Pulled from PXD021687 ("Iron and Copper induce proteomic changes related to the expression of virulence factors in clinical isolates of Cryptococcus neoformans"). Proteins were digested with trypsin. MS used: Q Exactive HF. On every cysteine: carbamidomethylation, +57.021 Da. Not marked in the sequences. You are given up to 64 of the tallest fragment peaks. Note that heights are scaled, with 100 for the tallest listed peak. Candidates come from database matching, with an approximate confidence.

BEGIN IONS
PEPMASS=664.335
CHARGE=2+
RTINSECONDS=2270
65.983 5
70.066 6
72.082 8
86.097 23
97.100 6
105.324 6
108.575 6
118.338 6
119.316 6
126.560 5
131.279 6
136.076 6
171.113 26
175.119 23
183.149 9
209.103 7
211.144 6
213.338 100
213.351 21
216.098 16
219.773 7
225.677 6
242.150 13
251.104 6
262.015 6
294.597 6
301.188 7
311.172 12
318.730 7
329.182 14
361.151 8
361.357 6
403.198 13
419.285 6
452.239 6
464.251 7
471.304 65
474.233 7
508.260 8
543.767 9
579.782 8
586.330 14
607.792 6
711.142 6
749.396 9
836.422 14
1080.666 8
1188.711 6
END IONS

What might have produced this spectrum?
LGASYSYDPAKR
Probability: 0.99

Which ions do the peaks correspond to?
175.119 y1; 471.304 y4; 586.330 y5; 749.396 y6; 836.422 y7; 543.767 y9++; 607.792 y11++; 171.113 b2; 242.150 b3; 329.182 b4; 311.172 b4-H2O; 474.233 b5-H2O; 301.188 a4; 216.098 int. GAS; 251.104 int. SY; 70.066 imm P; 86.097 imm L/I; 136.076 imm Y

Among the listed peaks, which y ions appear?
y1, y4, y5, y6, y7, y9 and y11.

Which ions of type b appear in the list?
b2, b3 and b4.

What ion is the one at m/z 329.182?
At m/z 329.182: b4, corresponding to the first 4 residues (LGAS), charge 1+.